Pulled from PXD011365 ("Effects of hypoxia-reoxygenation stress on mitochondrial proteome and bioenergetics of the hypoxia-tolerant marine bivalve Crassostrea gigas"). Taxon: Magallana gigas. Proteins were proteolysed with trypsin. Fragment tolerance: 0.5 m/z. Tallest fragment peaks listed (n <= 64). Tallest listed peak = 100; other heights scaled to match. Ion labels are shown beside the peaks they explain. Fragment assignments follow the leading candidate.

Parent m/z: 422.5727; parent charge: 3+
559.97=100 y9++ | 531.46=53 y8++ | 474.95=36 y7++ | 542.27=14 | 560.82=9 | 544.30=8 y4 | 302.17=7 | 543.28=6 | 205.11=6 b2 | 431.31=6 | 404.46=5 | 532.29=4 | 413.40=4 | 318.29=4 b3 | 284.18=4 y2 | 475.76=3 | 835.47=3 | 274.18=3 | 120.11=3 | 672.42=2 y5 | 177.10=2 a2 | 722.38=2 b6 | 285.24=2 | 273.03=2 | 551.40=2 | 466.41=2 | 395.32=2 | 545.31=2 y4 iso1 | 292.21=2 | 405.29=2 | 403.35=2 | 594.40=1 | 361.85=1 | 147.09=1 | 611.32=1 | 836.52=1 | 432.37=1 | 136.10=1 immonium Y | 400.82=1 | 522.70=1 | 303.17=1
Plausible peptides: {"FGIIYQLFHK": 0.99}
Calculated mass: 1264.6968 Da
Error: -0.4 ppm
Intensity explained: 71%
Cleavages seen: 6 of 9
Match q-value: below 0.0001
Protein match: 2-hydroxyacyl-CoA lyase 2 (CGI_10016018, K1QG61)
Residues: 36-45
Observed mass: 1264.696 Da